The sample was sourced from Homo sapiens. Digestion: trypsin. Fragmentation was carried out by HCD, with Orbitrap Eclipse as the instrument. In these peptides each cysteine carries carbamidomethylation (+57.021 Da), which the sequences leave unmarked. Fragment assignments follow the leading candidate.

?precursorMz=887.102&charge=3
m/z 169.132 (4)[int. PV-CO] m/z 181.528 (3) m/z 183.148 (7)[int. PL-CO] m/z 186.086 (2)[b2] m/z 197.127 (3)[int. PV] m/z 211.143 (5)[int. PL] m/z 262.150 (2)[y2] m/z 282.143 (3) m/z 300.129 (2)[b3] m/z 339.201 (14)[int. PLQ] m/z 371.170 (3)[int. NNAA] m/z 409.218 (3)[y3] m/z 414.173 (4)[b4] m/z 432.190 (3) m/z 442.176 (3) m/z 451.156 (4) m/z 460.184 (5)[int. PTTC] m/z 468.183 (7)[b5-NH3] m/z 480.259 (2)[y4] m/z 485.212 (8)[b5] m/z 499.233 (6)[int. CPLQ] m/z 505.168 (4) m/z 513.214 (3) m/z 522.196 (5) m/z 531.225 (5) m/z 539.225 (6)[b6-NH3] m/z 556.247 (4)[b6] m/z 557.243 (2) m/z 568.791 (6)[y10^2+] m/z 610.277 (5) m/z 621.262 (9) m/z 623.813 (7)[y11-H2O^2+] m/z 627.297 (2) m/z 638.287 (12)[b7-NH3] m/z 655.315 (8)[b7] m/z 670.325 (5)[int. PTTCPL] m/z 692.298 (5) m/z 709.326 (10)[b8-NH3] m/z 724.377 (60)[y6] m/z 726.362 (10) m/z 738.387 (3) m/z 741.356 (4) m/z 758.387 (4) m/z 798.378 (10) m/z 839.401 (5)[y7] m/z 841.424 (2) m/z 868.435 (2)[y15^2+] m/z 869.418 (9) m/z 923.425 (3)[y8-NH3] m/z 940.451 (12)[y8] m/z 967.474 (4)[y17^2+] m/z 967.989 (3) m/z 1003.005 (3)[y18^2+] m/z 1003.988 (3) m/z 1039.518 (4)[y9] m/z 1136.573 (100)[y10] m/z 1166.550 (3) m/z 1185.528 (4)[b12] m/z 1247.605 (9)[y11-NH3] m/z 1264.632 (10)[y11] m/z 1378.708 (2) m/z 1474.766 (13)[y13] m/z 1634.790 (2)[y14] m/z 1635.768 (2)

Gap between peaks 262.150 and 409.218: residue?
Taking the difference yields 147.068, in agreement with phenylalanine (F), residue mass 147.068.

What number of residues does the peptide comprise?
Length: 25 residues.

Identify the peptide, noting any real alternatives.
ANNNAAVAPTTCPLQPVTDPFAFSR (99%)

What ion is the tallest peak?
Peak at m/z 1136.573, assigned y10: the last 10 residues (PVTDPFAFSR), charge 1+.

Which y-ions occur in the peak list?
y2, y3, y4, y6, y7, y8, y9, y10, y11, y13, y14, y15, y17 and y18.

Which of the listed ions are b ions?
b2, b3, b4, b5, b6, b7 and b12.